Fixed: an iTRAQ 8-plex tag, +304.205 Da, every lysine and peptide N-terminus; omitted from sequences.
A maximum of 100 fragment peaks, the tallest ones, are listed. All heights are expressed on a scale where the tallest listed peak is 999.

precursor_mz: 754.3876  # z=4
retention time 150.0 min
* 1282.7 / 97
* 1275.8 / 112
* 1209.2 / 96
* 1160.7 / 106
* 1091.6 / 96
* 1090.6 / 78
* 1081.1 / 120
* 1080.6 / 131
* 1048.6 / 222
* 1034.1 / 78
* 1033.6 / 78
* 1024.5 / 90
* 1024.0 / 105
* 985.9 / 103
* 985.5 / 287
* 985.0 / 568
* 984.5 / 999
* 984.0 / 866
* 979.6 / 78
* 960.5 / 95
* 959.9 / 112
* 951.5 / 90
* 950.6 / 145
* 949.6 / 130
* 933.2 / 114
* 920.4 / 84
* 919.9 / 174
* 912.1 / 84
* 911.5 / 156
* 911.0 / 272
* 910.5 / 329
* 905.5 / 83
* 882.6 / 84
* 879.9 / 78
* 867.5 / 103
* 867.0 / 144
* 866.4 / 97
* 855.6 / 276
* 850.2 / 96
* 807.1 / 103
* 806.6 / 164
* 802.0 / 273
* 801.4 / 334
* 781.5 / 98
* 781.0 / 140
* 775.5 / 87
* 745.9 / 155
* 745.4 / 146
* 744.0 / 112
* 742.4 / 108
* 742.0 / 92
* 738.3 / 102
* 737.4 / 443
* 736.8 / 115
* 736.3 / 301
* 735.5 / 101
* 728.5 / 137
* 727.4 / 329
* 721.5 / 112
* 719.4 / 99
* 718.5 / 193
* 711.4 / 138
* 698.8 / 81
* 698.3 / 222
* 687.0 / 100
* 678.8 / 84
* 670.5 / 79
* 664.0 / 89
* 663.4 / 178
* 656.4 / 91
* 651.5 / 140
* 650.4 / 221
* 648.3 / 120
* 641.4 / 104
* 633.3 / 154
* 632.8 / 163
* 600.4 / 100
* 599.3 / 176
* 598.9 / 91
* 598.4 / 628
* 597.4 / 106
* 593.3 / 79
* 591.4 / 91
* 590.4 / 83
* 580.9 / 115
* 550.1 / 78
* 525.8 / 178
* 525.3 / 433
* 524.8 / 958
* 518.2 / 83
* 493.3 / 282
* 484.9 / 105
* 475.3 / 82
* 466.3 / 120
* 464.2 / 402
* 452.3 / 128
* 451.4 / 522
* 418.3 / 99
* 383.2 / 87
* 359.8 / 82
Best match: LEGGSSNVFSMFEQTQIQEFK
Probability: 99%
Other candidates: nothing close
Modifications: only the fixed ones
Formula: C120[13C]14H208N32[15N]2O42S
Calculated mass: 3013.5316 Da
Precursor mass error: -3.4 ppm
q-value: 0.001
Residues whose order the peaks leave open: E2-S6, E13-T15
Explained peaks: 418.3 b1; 451.4 y1; 452.3 y1 isotope; 524.8 b8(2+); 598.4 y2; 727.4 y3; 728.5 y3 isotope; 781.0 b12(2+); 801.4 y10(2+); 855.6 y4; 867.0 y11(2+); 910.5 y12(2+); 949.6 b7; 950.6 y5-18; 951.5 y5-18 isotope; 959.9 b15(2+); 984.0 y13(2+); 1024.0 b16(2+); 1033.6 y14(2+); 1048.6 b8; 1080.6 b17(2+); 1090.6 y15(2+); 1209.2 b19(2+); 1282.7 b10 or b20(2+)

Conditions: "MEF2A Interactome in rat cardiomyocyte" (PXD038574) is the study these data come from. Sample source (organism): Rattus norvegicus. Anti-Flag magnetic bead IP, acidic elution, trypsin digestion, iTRAQ 6-plex labelling, pooled, C18 desalting and high-pH reversed-phase fractionation; nano-LC C18 on Orbitrap Fusion with SPS-MS3 quantification. Protease for the digest: trypsin. Instrument: Orbitrap Fusion; fragmentation: CID. Expect fragment mass errors of up to 0.5 m/z.